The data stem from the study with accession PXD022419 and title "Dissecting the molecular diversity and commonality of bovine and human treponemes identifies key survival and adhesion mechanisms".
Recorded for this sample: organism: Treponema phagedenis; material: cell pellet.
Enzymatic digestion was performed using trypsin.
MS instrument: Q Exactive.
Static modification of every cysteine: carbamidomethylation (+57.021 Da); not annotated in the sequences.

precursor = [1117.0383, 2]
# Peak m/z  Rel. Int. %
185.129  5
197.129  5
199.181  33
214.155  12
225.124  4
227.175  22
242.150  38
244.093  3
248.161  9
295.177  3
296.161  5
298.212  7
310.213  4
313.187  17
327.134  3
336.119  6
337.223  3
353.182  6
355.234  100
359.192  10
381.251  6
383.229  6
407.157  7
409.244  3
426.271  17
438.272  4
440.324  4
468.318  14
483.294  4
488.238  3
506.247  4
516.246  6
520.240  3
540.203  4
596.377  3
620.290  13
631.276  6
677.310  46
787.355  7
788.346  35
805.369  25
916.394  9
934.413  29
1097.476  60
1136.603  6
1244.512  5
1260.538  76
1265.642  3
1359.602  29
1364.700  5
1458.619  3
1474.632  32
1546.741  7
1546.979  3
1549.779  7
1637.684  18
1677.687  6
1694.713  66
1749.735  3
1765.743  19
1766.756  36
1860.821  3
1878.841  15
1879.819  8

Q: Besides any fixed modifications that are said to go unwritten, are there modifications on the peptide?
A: None.

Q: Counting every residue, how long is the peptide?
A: Peptide length = 19 residues.

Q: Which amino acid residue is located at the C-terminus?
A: Lysine (K).

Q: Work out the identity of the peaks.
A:
248.161: y_2+ +TK
506.247: y_4+ +EE
620.290: y_5+ +N
677.310: y_6+ +G
805.369: y_7+ +Q
934.413: y_8+ +E
1097.476: y_9+ +Y
1260.538: y_10+ +Y
1359.602: y_11+ +V
1474.632: y_12+ +D
1637.684: y_13+ +Y
1694.713: y_14+ +G
1765.743: y_15+ +A
1878.841: y_16+ +L
227.175: b_2+ +II
355.234: b_3+ +Q
468.318: b_4+ +L
596.377: b_6+ +AG
1136.603: b_10+
359.192: y_3-H2O+
488.238: y_4-H2O+
787.355: y_7-H2O+
788.346: y_7-NH3+
916.394: y_8-H2O+
1677.687: y_14-NH3+
1860.821: y_16-H2O+
337.223: b_3-H2O+
199.181: a_2+
440.324: a_4+
185.129: LA internal
214.155: IQ-CO internal
242.150: IQ internal
244.093: NE internal
313.187: QLA internal
327.134: YY internal
336.119: GYD internal
407.157: AGYD internal
426.271: IQLA internal
1766.756: y_15+ 13C

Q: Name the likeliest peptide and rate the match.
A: IIQLAGYDVYYEQGNEETK
P(correct): 0.99

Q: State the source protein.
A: L-ribulose-5-phosphate 3-epimerase (FUT82_11180, A0AAE6IV30, Treponema phagedenis), residues 112 to 130 (not unique: other genes encoding it, 1).

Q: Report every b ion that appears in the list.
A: b2, b3, b4, b6 and b10.